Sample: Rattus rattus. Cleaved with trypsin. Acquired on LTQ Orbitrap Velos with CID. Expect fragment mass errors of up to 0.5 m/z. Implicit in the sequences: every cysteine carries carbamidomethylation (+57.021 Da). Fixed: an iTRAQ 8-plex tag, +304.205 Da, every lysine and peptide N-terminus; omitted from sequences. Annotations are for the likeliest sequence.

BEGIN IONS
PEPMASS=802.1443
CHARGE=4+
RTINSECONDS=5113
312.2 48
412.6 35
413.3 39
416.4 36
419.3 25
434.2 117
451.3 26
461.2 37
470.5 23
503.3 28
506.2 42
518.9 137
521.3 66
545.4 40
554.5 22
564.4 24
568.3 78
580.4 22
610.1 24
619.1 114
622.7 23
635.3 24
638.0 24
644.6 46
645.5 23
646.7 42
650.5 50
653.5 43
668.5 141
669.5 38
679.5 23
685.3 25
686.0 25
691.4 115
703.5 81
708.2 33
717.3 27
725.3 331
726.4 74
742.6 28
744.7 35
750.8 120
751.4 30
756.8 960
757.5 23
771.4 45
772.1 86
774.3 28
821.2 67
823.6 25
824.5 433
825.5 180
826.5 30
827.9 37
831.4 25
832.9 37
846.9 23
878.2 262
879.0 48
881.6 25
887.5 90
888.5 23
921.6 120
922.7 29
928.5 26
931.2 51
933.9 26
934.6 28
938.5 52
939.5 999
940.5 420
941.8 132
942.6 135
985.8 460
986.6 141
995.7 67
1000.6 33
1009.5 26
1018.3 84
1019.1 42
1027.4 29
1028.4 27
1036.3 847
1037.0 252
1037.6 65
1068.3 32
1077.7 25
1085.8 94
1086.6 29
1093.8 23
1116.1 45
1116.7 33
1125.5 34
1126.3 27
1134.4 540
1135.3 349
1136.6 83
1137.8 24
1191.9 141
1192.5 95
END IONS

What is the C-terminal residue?
R, that is, arginine.

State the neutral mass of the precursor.
Mass (neutral) 3204.548 Da, computed as (m/z − 1.00728) × 4.

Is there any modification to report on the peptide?
Yes, report oxidation on M22.

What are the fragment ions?
b1: 434.2
b7 2+: 518.9
b2: 521.3
b9 2+: 619.1
b3: 668.5
b3 M+1: 669.5
y16 3+: 691.4
b4: 725.3
b4 M+1: 726.4
y18 3+: 756.8
b5: 824.5
b5 M+1: 825.5
y13 2+: 878.2
b6-H2O: 921.6
b6-H2O M+1: 922.7
b6: 939.5
b6 M+1: 940.5
y14 2+: 941.8
y15 2+: 985.8
y16 2+: 1036.3
y17 2+: 1085.8
y18 2+: 1134.4
y19 2+: 1191.9

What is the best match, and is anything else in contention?
ESFGVDPVTSQNVQYFLDRFYM(+15.99)SR, probability 99%

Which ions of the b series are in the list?
b1, b2, b3, b4, b5, b6, b7 and b9.

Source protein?
[Pyruvate dehydrogenase (acetyl-transferring)] kinase isozyme 1, mitochondrial (Pdk1, Q63065, Rattus norvegicus), residues 165 to 188.

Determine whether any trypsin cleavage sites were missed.
Total missed: 1 (after R19).

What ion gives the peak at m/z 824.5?
m/z 824.5 is labelled b5, which refers to the first 5 residues (ESFGV), charge 1+.